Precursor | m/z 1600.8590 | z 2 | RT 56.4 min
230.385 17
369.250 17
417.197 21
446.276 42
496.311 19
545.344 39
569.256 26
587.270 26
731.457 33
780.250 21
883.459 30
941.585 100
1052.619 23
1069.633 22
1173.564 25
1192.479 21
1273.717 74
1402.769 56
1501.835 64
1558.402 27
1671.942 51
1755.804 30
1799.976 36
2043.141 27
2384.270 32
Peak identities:
417.197  b4
446.276  y3
496.311  internal-PISVV
545.344  y4
587.270  b6-H2O
731.457  y6
941.585  y8
1052.619  y9-NH3
1069.633  y9
1273.717  y11
1402.769  y12
1501.835  y13
1671.942  y15
1799.976  y16
2384.270  y22
Match: LSDTSTLVGDAVELQAVVEGFQPISVVWLK (probable, 90%)
Formula: C146H234N34O46
Monoisotopic mass: 3199.7016 Da
Precursor error: +0.6 ppm
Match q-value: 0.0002
Stretches of unproven order: L1-T4, S5-V8, G9-L14, A16-V17, G20-F21, P23-I24, S25-V26, W28-K30

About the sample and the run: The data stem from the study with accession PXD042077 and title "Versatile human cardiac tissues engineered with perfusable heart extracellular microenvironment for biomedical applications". Species: Sus scrofa domesticus. The enzyme used for digestion was trypsin. Instrument: Q Exactive HF (fragmentation by HCD).